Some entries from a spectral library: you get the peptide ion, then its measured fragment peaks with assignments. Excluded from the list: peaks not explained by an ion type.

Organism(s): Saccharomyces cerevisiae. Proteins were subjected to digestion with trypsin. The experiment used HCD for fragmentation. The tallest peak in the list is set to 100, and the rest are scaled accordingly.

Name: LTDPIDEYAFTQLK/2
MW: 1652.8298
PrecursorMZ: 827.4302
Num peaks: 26
136.077 7 Y immonium
147.114 13 y1
187.146 22 a2
197.130 18 b2-H2O
215.141 19 b2
260.199 13 y2
312.158 29 b3-H2O
326.174 33 DPI internal
330.169 13 b3
388.259 8 y3
427.223 13 b4
441.203 15 DPID internal
455.218 11 PIDE internal
489.308 28 y4
618.283 8 PIDEY internal
636.378 29 y5
662.849 75 y11^2
707.415 41 y6
720.363 10 y12^2
818.423 11 precursor-H2O^2
870.480 45 y7
999.524 30 y8
1114.552 100 y9
1227.636 22 y10
1324.690 61 y11
1439.721 28 y12
Chance of being right: 99%